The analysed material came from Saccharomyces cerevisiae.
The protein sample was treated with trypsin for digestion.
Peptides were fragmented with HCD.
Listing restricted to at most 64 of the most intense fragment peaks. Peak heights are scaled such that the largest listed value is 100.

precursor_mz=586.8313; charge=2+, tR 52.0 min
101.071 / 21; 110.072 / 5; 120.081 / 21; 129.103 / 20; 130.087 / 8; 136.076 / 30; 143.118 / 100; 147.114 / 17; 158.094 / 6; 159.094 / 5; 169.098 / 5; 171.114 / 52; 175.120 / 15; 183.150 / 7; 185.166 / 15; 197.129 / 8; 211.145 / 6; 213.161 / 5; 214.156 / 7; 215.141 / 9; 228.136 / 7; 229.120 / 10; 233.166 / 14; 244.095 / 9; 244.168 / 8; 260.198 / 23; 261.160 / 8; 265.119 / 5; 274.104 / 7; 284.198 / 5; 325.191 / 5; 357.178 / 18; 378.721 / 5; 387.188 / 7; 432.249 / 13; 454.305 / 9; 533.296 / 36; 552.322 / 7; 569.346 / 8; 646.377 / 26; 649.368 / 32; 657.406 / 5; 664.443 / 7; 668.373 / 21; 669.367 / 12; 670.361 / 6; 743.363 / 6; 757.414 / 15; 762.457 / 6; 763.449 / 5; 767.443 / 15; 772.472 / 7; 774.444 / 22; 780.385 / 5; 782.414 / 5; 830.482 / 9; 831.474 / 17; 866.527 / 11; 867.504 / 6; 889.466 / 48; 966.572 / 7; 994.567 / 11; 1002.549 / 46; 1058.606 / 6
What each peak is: imm Q = 101.071 | y1-H2O = 129.103 | y1-NH3 = 130.087 | a2 = 143.118 | y1 = 147.114 | b2 = 171.114 | int VL-CO = 185.166 | int IT-H2O = 197.129 | int VL = 213.161 | int IT = 215.141 | int LD = 229.120 | int DQ = 244.095 | y2 = 260.198 | int TGD = 274.104 | b3 = 284.198 | int LDQ = 357.178 | y7-H2O++ = 378.721 | int ITGD = 387.188 | y4 = 432.249 | y5 = 533.296 | y6 = 646.377 | y7-NH3 = 757.414 | y7 = 774.444 | y8 = 889.466 | y9 = 1002.549
Putative peptide: AVLDQITGDLK (99%)
Modified residues: none | Monoisotopic mass: 1171.6449 Da | Precursor mass error: +2.7 ppm | Intensity explained: 59% | Cleavages seen: 8 of 10 | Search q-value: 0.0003 | Protein: Peptidyl-tRNA hydrolase 2 (PTH2, P34222) | Residues: 196-206 | Taxon: Saccharomyces cerevisiae | Neutral mass: 1171.648 Da | Order not fixed by the main ion series: A1-V2, G8-D9